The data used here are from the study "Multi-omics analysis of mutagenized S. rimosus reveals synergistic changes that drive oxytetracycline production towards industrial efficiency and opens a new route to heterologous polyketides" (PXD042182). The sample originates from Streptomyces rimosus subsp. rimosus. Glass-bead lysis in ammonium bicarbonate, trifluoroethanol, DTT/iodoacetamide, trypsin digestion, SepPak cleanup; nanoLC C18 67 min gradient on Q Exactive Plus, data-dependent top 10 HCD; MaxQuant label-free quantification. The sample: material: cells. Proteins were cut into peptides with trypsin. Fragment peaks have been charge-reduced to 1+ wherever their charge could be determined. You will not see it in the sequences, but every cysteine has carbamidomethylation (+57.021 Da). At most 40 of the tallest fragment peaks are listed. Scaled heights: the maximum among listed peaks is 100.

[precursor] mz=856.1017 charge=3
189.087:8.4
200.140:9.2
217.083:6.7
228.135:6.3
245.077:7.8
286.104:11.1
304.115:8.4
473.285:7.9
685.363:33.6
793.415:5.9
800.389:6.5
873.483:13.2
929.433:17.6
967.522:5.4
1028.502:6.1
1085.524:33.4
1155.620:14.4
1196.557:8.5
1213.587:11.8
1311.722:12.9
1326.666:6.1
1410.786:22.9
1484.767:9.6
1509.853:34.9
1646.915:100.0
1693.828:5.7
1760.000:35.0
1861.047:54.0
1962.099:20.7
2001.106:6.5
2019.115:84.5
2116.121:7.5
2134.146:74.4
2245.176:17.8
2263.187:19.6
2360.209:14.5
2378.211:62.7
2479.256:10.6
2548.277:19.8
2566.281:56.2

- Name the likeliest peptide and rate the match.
  * STDEDGTTIHVVRPGQPPVEIYR (confident, 99%)

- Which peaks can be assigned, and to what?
  189.09  b2+
217.08  internal-TD
245.08  internal-DE
286.10  b3-H2O+
304.12  b3+
793.42  y21+++
873.48  y7+
1155.62  y10+
1311.72  y11+
1410.79  y12+
1509.85  y13+
1646.92  y14+
1693.83  b16+
1760.00  y15+
1861.05  y16+
1962.10  y17+
2001.11  y18-H2O+
2019.12  y18+
2116.12  y19-H2O+
2134.15  y19+
2245.18  y20-H2O+
2263.19  y20+
2360.21  y21-H2O+
2378.21  y21+
2479.26  y22+
2566.28  parent+